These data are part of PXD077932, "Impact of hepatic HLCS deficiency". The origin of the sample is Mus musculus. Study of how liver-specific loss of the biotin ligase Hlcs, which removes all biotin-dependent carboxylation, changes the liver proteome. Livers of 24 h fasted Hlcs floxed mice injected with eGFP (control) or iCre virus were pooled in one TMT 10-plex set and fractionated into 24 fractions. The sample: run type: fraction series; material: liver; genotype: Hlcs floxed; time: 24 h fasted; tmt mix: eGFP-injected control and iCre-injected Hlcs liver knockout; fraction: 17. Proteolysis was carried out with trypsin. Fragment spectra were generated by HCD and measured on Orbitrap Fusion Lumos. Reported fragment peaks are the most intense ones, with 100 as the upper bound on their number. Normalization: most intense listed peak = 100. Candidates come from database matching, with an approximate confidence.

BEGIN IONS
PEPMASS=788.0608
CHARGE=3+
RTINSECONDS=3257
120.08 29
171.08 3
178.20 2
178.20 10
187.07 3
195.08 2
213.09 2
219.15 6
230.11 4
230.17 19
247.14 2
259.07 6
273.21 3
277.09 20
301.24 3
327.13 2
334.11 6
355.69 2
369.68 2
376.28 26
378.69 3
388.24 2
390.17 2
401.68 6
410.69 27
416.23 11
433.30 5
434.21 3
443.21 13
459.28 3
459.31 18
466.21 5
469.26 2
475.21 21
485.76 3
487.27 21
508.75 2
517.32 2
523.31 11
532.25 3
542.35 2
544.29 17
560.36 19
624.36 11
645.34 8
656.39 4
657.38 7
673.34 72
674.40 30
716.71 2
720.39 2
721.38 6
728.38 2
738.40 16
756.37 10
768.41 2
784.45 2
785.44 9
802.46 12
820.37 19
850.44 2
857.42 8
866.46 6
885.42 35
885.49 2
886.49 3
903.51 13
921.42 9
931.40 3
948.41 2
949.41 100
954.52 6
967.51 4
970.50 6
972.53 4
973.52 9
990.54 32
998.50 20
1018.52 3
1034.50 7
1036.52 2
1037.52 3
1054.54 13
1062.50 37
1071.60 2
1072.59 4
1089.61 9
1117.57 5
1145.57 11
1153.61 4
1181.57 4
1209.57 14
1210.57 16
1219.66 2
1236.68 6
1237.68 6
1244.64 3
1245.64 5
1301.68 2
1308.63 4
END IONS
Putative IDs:
1) (tmt)-GEAGEM(ox)ELFVSTQNTM(ox)K(tmt) (99%)
Mods: a TMT 6/10/11-plex tag on the N-terminus, oxidation on M6, oxidation on M16 and a TMT 6/10/11-plex tag on K17 | Share of listed intensity explained: 78% | Bonds covered: 15 of 16 | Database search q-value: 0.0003 | From protein: Xanthine dehydrogenase/oxidase (Xdh, Q00519) | Position in protein: 758-774 | Species: Mus musculus | Measured neutral mass: 2361.161 Da
Fragment ions: 120.08 = F immonium; 187.07 = internal GE; 219.15 = internal FV-CO; 230.11 = internal TQ; 230.17 = intact tag; 247.14 = internal FV; 259.07 = internal EM(ox)-H2O; 277.09 = internal EM(ox); 334.11 = internal GEM(ox); 376.28 = y1; 388.24 = a2; 390.17 = internal M(ox)EL; 416.23 = b2; 459.28 = a3; 459.31 = y2-CH4SO; 469.26 = b3-H2O; 487.27 = b3; 523.31 = y2; 544.29 = b4; 560.36 = y3-CH4SO; 624.36 = y3; 645.34 = a5; 673.34 = b5; 674.40 = y4-CH4SO; 720.39 = y4-H2O; 721.38 = y4-NH3; 738.40 = y4; 756.37 = b6-CH4SO; 802.46 = y5-CH4SO; 820.37 = b6; 866.46 = y5; 885.42 = b7-CH4SO; 903.51 = y6-CH4SO; 921.42 = a7; 931.40 = b7-H2O; 949.41 = b7; 967.51 = y6; 990.54 = y7-CH4SO; 998.50 = b8-CH4SO; 1034.50 = a8; 1036.52 = y7-H2O; 1037.52 = y7-NH3; 1054.54 = y7; 1062.50 = b8; 1089.61 = y8-CH4SO; 1145.57 = b9-CH4SO; 1153.61 = y8; 1181.57 = a9; 1209.57 = b9; 1210.57 = b9 iso1; 1236.68 = y9-CH4SO; 1237.68 = y9-CH4SO iso1; 1244.64 = b10-CH4SO; 1308.63 = b10